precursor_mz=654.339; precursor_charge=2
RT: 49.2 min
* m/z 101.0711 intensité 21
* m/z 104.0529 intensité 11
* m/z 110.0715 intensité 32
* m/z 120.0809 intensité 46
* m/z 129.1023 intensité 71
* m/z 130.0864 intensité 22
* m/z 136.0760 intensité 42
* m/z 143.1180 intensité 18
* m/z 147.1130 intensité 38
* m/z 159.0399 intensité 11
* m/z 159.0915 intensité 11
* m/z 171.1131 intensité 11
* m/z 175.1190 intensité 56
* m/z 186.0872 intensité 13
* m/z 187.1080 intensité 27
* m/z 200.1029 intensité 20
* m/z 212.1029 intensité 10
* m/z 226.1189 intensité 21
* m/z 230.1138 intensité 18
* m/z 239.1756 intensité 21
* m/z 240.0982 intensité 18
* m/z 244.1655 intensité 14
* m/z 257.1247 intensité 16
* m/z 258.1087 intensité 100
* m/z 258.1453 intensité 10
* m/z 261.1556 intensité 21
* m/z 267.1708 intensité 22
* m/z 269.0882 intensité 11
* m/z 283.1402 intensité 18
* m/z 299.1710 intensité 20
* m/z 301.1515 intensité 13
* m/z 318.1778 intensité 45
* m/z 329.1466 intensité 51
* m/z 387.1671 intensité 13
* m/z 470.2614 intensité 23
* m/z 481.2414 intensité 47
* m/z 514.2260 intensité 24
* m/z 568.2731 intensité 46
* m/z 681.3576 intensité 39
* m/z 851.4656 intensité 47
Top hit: (carb)-DVAQGILSYGNK, probability 0.99
Mods: carbamylation on the N-terminus
Calculated mass: 1306.6517 Da
Matched intensity: 69%
Bond coverage: 11 of 11
Source protein: Granzyme H (GZMH, P20718)
Location: 210-221
Taxon: Homo sapiens
Assigned peaks: 101.0711 (imm Q), 129.1023 (y1-18), 130.0864 (y1-17), 136.0760 (imm Y), 143.1180 (int VA-28), 147.1130 (y1), 159.0399 (b1), 171.1131 (int VA), 186.0872 (int QG), 200.1029 (int AQ), 230.1138 (a2), 240.0982 (b2-18), 257.1247 (int AQG), 258.1087 (b2), 261.1556 (y2), 299.1710 (int VAQ), 301.1515 (a3), 318.1778 (y3), 329.1466 (b3), 481.2414 (y4), 514.2260 (b5), 568.2731 (y5), 681.3576 (y6), 851.4656 (y8)

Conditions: The sample material stems from Homo sapiens. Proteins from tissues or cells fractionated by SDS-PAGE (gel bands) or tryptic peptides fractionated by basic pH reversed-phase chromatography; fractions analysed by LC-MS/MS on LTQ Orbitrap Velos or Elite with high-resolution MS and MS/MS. Conditions of this sample: clinical group: histologically normal; time: adult; material: CD4+ T cells; extract: basic reversed-phase peptide fractionation; method: basic reversed-phase fractionation, LTQ Orbitrap Velos; fraction: 10. The protease used was trypsin. Fragmentation used: HCD.